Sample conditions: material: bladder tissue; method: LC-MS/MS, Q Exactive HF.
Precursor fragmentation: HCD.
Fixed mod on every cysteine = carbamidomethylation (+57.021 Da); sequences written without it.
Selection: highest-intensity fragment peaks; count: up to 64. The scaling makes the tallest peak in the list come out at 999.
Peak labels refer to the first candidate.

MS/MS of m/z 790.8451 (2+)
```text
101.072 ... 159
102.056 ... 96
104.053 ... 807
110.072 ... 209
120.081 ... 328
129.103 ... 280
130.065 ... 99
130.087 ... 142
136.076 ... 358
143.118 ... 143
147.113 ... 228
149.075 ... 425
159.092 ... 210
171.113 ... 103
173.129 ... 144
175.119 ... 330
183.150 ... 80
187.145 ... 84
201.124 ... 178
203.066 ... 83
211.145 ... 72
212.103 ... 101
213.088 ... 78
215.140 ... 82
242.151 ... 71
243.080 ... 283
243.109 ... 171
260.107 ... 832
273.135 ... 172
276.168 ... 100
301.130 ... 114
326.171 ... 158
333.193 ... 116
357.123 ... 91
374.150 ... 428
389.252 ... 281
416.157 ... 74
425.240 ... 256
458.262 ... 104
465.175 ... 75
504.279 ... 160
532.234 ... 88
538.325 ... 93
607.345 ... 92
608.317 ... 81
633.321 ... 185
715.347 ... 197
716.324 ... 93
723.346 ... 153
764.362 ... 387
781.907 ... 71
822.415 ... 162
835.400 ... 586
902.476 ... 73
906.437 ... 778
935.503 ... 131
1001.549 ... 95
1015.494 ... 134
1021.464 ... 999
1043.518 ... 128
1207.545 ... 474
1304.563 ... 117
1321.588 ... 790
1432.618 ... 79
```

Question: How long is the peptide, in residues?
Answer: It has 13 residues.

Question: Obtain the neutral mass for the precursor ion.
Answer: 1579.676 Da, calculated as (m/z − 1.00728) × 2.

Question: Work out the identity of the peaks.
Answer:
y9	1021.464
b2	260.107
Imm-M	104.053
y11	1321.588
y8	906.437
y7	835.400
y10	1207.545
b3	374.150
y6	764.362
y1	175.119
b2-NH3	243.080
y3	389.252
Imm-W	159.092
y5	633.321
internal-NW-CO	273.135
internal-QN	243.109
y4	504.279
Imm-Q	101.072
y11-NH3	1304.563
internal-NW	301.130
y2	276.168
Imm-E	102.056
y12-H2O(2+)	716.324
b3-NH3	357.123
internal-LT-CO	187.145
internal-LT	215.140
y12-NH3	1432.618
internal-NWD	416.157

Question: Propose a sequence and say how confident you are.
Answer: MQNWDAAMEDLTR [0.99]